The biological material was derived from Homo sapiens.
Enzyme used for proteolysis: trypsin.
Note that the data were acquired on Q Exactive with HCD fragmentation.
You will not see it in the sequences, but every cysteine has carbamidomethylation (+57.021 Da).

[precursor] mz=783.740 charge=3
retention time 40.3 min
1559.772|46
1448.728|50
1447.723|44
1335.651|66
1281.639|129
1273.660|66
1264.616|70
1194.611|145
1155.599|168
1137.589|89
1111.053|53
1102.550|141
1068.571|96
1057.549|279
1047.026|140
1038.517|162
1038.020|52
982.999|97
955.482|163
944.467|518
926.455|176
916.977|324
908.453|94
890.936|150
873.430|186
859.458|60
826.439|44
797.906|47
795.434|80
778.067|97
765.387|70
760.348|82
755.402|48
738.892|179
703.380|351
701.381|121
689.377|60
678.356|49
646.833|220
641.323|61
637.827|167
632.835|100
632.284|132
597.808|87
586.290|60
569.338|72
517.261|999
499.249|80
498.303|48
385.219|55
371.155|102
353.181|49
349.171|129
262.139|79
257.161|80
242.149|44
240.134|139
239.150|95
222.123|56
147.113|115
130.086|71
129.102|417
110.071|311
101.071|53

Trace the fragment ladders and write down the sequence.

Neutral mass 2348.198 Da (precursor m/z 783.740, 3+).

Beginning at water plus a proton (19.018), read the y ions from the C-terminus:
y1 147.113: +128.095 = K
y2 262.139: +115.026 = D
y3 349.171: +87.032 = S
y5 517.261: +168.090 = a gap that could be A + P
y6 632.284: +115.023 = D
y7 760.348: +128.064 = Q
y8 873.430: +113.082 = L/I
y9 944.467: +71.037 = A
y10 1057.549: +113.082 = L/I
y11 1194.611: +137.062 = H
y12 1281.639: +87.028 = S
Between the last y ion and the whole peptide (MH+): 1067.57 = an unresolved gap

The b series is read from the N-terminus and starts from a proton (1.007):
b2 257.161: +256.154 = a gap that could be K + Q
b3 385.219: +128.058 = Q
b4 498.303: +113.084 = L/I
b5 569.338: +71.035 = A
b 755.402: +186.064 = a gap that could be W, or A + D, or E + G
b 826.439: +71.037 = A
b 955.482: +129.043 = E
b 1068.571: +113.089 = L/I
b 1155.599: +87.028 = S

What the steps support is [256.154 Da]QLA[186.064 Da]AELSHLALQD[168.090 Da]SDK; they leave the rest open. L stands for leucine or isoleucine, which have the same mass.

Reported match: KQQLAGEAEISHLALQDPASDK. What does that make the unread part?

Gap 256.154 -> KQ (256.154)
Gap 186.064 -> GE (186.064)
Gap 168.090 -> PA (168.090)
The peptide's calculated mass is 2348.197 Da.

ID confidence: confident, 99%
Fragment ions:
ion	m/z
y5	517.261
y9	944.467
y1-H2O	129.102
b13(2+)	703.380
b17(2+)	916.977
imm H	110.071
y10	1057.549
b12(2+)	646.833
y8	873.430
b14(2+)	738.892
y18(2+)	926.455
b11	1155.599
b12-H2O(2+)	637.827
b9	955.482
y20-NH3(2+)	1038.517
y17(2+)	890.936
y11	1194.611
y21-NH3(2+)	1102.550
y20(2+)	1047.026
b2-NH3	240.134
y6	632.284
y12	1281.639
y3	349.171
y1	147.113
internal DPAS	371.155
precursor-NH3(3+)	778.067
y19(2+)	982.999
b10	1068.571
b2-H2O	239.150
b11-H2O	1137.589
y11(2+)	597.808
y7	760.348
b15(2+)	795.434
b2	257.161
y5-H2O	499.249
y2	262.139
b5	569.338
y1-NH3	130.086
y12-NH3	1264.616
y12(2+)	641.323
b16(2+)	859.458
b3	385.219
imm Q	101.071
y21(2+)	1111.053
y20-H2O(2+)	1038.020
b4	498.303
b7	755.402
y15(2+)	797.906
internal QL	242.149
b8	826.439